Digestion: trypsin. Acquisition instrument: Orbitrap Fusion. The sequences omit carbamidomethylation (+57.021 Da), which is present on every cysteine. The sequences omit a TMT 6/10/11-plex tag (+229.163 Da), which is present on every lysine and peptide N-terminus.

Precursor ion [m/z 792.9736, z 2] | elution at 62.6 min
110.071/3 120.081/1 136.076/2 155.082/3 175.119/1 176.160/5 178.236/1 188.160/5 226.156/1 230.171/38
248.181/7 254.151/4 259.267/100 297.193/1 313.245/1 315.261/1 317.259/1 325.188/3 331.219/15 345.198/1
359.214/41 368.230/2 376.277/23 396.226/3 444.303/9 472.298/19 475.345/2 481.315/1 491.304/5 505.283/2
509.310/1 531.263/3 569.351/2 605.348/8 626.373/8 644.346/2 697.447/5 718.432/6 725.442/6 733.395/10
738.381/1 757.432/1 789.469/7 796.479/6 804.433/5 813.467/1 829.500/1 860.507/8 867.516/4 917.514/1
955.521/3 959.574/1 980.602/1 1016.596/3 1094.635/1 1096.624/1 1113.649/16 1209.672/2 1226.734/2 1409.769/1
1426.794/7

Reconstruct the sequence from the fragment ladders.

Since the precursor at m/z 792.9736 has charge 2+, its neutral mass is 1583.933 Da.

y ions, from the C-terminus, starting at water plus a proton (19.018):
y1 376.277: +357.259 = K(+229.16)
y2 491.304: +115.027 = D
y3 605.348: +114.044 = N
y4 718.432: +113.084 = L/I
y5 789.469: +71.037 = A
y6 860.507: +71.038 = A
y7 959.574: +99.067 = V
y8 1016.596: +57.022 = G
y9 1113.649: +97.053 = P
y10 1226.734: +113.085 = L/I
From the final y ion to the full peptide (MH+): 358.21 = E with the terminal +229.16

b ladder, starting at 1.007 for a proton, read from the N-terminus:
b1 359.214: +358.207 = E with the terminal +229.16
b2 472.298: +113.084 = L/I
b3 569.351: +97.053 = P
b4 626.373: +57.022 = G
b5 725.442: +99.069 = V
b6 796.479: +71.037 = A
b7 867.516: +71.037 = A
b8 980.602: +113.086 = L/I
b9 1094.635: +114.033 = N
b10 1209.672: +115.037 = D
From the end of the b ladder to the whole peptide (MH+, less water): 357.26 = K(+229.16)

The spectrum is assigned to ELPGVAALNDK, calculated mass 1583.929 Da. Caveat: nothing in these steps tells L from I.

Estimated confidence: firm
Peak labels: internal PG (155.082), whole tag (230.171), internal PGV (254.151), internal PGVA (325.188), a1 (331.219), b1 (359.214), y1 (376.277), internal PGVAA (396.226), a2 (444.303), b2 (472.298), y2 (491.304), internal PGVAAL (509.310), b3 (569.351), y3 (605.348), b4 (626.373), a5 (697.447), y4 (718.432), b5 (725.442), y5 (789.469), b6 (796.479), y6 (860.507), b7 (867.516), y7 (959.574), b8 (980.602), y8 (1016.596), b9 (1094.635), y9-NH3 (1096.624), y9 (1113.649), b10 (1209.672), y10 (1226.734)